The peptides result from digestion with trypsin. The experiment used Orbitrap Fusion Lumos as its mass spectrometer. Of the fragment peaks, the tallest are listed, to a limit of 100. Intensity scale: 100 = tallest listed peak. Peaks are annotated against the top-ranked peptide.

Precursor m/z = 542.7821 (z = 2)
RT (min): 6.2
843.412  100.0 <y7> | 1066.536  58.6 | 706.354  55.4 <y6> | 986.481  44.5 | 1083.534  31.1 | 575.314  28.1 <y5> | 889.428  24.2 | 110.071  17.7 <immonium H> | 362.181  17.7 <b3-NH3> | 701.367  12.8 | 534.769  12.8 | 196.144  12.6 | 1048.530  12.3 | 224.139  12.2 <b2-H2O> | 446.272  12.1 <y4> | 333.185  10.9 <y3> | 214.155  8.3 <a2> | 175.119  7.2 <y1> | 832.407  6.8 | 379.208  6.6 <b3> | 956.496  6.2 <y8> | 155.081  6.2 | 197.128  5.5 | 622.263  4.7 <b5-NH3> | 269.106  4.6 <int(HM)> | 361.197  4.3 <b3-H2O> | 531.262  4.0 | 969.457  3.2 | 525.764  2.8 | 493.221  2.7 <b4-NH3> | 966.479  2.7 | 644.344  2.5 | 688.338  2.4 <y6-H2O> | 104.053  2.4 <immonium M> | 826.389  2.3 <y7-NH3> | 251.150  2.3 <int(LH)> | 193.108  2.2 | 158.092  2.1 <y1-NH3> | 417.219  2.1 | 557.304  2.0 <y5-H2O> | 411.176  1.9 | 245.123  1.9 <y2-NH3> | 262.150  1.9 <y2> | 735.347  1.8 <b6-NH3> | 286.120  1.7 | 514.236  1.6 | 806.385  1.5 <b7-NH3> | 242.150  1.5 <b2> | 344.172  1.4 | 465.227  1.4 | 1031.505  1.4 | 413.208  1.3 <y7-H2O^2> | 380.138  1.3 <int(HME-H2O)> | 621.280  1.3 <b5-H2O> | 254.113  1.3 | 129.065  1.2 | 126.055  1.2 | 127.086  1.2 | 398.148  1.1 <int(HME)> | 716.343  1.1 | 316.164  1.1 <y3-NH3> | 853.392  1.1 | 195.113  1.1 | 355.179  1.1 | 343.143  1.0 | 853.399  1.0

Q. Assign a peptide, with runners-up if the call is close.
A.
1) QLHMELASR	high, 99%

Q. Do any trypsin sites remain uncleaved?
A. Count: 0.